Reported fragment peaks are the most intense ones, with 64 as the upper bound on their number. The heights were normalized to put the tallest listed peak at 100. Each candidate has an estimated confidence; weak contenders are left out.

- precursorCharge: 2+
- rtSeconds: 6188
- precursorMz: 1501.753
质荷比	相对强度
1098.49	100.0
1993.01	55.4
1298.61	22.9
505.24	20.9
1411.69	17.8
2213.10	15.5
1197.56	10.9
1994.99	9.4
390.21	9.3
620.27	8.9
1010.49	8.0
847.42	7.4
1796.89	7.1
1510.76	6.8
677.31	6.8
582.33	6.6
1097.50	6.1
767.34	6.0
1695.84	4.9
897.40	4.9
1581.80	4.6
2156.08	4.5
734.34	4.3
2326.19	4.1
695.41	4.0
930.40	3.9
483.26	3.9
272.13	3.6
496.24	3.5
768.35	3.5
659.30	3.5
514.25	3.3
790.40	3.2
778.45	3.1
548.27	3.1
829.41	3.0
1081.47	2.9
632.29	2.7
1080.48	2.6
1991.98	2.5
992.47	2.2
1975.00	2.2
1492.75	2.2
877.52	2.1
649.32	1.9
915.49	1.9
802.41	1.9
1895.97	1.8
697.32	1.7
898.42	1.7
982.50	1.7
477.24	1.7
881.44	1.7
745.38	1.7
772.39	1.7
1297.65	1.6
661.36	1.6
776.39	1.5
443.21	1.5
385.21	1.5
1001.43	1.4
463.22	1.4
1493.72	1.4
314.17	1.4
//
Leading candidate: EIAEAYLGYPVTNAVITVPAYFN[Deamidated]DSQR 99%
Chemical formula: C137H204N32O44; Bonds covered: 22 of 26; Source protein: Heat shock 70 kDa protein 1A (HSPA1A, P0DMV8); Stretches of unproven order: E1-A3, S25-R27
Peak identities: 272.13 is int AEA, 314.17 is b3+, 385.21 is int IAEA, 390.21 is y3+, 443.21 is b4+, 477.24 is int EAYL, 483.26 is int PVTNA, 496.24 is b5-H2O+, 505.24 is y4+, 514.25 is b5+, 582.33 is int PVTNAV, 620.27 is y5+, 649.32 is a6+, 659.30 is b6-H2O+, 677.31 is b6+, 767.34 is y6+, 772.39 is b7-H2O+, 790.40 is b7+, 829.41 is b8-H2O+, 847.42 is b8+, 930.40 is y7+, 982.50 is a9+, 992.47 is b9-H2O+, 1001.43 is y8+, 1010.49 is b9+, 1080.48 is y9-H2O+, 1081.47 is y9-NH3+, 1098.49 is y9+, 1197.56 is y10+, 1298.61 is y11+, 1411.69 is y12+, 1493.72 is y13-NH3+, 1510.76 is y13+, 1581.80 is y14+, 1695.84 is y15+, 1796.89 is y16+, 1895.97 is y17+, 1975.00 is y18-H2O+, 1993.01 is y18+, 2156.08 is y19+, 2213.10 is y20+, 2326.19 is y21+

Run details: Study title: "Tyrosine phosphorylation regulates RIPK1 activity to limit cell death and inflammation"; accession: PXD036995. The sample was obtained from Homo sapiens. Experimental condition: strain: HEK293T; material: cells; genotype: overexpression of Flag-tagged human RIPK1; treatment: anti-Flag pull-down of Flag-RIPK1; extract: anti-Flag immunoprecipitate, in-gel tryptic digest. The proteins underwent trypsin digestion. Recorded with HCD fragmentation (instrument: Orbitrap Fusion).